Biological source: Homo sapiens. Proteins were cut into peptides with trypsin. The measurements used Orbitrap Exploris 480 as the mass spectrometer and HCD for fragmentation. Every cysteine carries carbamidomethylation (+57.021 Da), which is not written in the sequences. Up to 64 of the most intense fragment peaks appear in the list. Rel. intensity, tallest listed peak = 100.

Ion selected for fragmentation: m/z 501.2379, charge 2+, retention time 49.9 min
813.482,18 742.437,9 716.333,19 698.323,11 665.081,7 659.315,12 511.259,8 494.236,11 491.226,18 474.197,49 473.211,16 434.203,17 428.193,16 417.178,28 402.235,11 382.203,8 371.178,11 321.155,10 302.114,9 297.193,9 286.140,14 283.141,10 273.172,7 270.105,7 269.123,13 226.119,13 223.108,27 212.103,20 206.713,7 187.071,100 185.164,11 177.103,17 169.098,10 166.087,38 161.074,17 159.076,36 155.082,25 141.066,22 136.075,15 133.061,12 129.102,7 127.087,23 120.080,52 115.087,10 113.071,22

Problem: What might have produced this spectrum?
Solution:
* GEVGPAGPNGF (confident)

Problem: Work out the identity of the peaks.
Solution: 120.080 (imm(F)), 127.087 (int. GP-CO), 155.082 (int. GP), 159.076 (a2), 166.087 (y1), 169.098 (int. PA), 187.071 (b2), 212.103 (int. PN), 223.108 (y2), 226.119 (int. GPA), 269.123 (int. GPN), 283.141 (int. GPAG), 286.140 (b3), 417.178 (y4-NH3), 434.203 (y4), 474.197 (y5-NH3), 491.226 (y5), 494.236 (int. PAGPNG), 659.315 (y7), 716.333 (y8)